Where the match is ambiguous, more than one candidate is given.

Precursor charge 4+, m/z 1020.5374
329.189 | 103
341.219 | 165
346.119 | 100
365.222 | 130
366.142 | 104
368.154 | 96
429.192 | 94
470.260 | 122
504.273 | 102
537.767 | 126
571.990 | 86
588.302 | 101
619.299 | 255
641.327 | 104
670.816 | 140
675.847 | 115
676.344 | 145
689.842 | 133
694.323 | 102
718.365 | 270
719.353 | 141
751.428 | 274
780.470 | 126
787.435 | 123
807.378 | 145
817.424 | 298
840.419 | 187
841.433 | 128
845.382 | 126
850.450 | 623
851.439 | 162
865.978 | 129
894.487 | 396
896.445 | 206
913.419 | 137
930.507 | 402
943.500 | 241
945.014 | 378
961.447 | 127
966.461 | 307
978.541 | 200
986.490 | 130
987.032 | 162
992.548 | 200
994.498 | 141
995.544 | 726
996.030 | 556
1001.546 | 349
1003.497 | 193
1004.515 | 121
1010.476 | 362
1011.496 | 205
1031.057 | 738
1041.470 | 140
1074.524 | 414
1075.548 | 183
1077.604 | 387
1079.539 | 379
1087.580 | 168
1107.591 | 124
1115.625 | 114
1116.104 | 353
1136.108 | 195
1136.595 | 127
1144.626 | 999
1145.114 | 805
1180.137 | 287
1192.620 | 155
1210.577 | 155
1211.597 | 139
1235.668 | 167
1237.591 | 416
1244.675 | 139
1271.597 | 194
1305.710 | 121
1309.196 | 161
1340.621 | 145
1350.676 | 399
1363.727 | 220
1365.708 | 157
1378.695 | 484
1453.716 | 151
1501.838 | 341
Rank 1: LLYEC(pam)NPVAYIIEQAGGLATTGTQPVLDVKPEAIHQR - firm
Modifications: propionamide on C5; Calculated monoisotopic mass: 4078.1198 Da; Explained intensity: 44%; Bond coverage: 20 of 36; Organism: Bos taurus; Measured neutral mass: 4078.120 Da
Annotated peaks:
y10-NH3²⁺ 588.302
y13²⁺ 751.428
b6 807.378
y7 850.450
y15²⁺ 865.978
y16²⁺ 894.487
y17²⁺ 945.014
y8 978.541
y18-NH3²⁺ 987.032
y18²⁺ 995.544
b8 1003.497
y19²⁺ 1031.057
b9 1074.524
y9 1077.604
y20²⁺ 1087.580
y21-NH3²⁺ 1107.591
y21²⁺ 1116.104
y22-NH3²⁺ 1136.108
y22²⁺ 1144.626
y23²⁺ 1180.137
y10 1192.620
y24-NH3²⁺ 1235.668
b10 1237.591
y11 1305.710
b11 1350.676
y13 1501.838

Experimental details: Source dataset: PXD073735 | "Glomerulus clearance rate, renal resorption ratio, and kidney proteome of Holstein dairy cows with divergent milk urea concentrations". Sample source (organism): Bos taurus. Experimental condition: strain: German Holstein; material: kidney cortex and medulla; medium: total mixed ration, 15% crude protein. The digest was prepared with trypsin. The instrument was Q Exactive HF.